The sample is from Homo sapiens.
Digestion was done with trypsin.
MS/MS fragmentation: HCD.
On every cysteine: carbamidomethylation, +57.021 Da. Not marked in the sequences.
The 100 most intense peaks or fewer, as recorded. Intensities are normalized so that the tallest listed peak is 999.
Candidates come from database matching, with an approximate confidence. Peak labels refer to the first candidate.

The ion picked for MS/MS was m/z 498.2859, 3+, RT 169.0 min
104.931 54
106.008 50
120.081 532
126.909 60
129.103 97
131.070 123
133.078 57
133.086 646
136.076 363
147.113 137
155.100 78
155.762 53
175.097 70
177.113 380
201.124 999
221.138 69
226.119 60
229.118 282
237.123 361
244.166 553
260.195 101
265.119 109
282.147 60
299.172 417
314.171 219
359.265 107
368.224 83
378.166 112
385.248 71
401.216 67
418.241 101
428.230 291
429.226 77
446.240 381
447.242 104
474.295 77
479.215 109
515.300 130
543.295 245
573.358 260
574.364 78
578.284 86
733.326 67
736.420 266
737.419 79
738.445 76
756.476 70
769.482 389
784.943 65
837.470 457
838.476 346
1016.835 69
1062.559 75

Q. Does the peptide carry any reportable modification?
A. No, none to report.

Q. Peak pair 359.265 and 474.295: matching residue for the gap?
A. The spacing comes out at 115.030. That corresponds to aspartate (D), residue mass 115.027.

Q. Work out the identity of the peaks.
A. 147.113 is y1 +K, 260.195 is y2 +I, 359.265 is y3 +V, 474.295 is y4 +D, 573.358 is y5 +V, 736.420 is y6 +Y, 837.470 is y7 +T, 299.172 is b3 +QGI, 446.240 is b4 +F, 543.295 is b5 +P, 129.103 is y1-H2O, 515.300 is y9-H2O^2, 282.147 is b3-NH3, 428.230 is b4-H2O, 418.241 is a4, 314.171 is VDV internal, 378.166 is YVD internal, 479.215 is TYVD internal, 120.081 is F immonium, 136.076 is Y immonium, 447.242 is b4 13C, 574.364 is y5 13C, 737.419 is y6 13C, 838.476 is y7 13C

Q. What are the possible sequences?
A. QGIFPITYVDVIK
Match probability: 99%